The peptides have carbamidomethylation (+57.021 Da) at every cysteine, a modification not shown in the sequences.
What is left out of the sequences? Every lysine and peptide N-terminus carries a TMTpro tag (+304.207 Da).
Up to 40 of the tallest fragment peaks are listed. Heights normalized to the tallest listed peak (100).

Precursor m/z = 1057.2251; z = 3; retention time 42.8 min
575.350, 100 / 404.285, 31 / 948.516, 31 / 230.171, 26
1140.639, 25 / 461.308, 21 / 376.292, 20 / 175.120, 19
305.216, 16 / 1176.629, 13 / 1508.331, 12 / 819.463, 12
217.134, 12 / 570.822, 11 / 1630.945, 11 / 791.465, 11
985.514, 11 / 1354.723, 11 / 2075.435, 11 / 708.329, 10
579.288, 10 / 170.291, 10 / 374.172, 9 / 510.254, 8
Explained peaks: [(175.12, "y1"), (579.29, "y4"), (708.33, "y5"), (1140.64, "y6"), (570.82, "y6++"), (1354.72, "y8"), (404.29, "b1"), (461.31, "b2"), (575.35, "b3"), (819.46, "b5"), (948.52, "b6"), (1176.63, "b8"), (376.29, "a1"), (374.17, "int. PFE"), (305.22, "cleaved tag")]
Sequence: VGNPFELDTQQGPQVDKEQFER (prob. 0.99)
Modified residues: only the fixed ones
Elemental formula: C127[13C]14H219N33[15N]4O45
Theoretical neutral mass: 3168.6337 Da
Mass error: +6.2 ppm
Explained intensity: 75%
Bond coverage: 11 of 21
Precursor neutral mass: 3168.653 Da

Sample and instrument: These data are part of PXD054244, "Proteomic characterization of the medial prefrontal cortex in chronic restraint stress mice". The sample originates from Mus musculus. Recorded for this sample: material: medial prefrontal cortex. Peptides were generated by digestion with trypsin. The mass spectrometer was Orbitrap Fusion Lumos.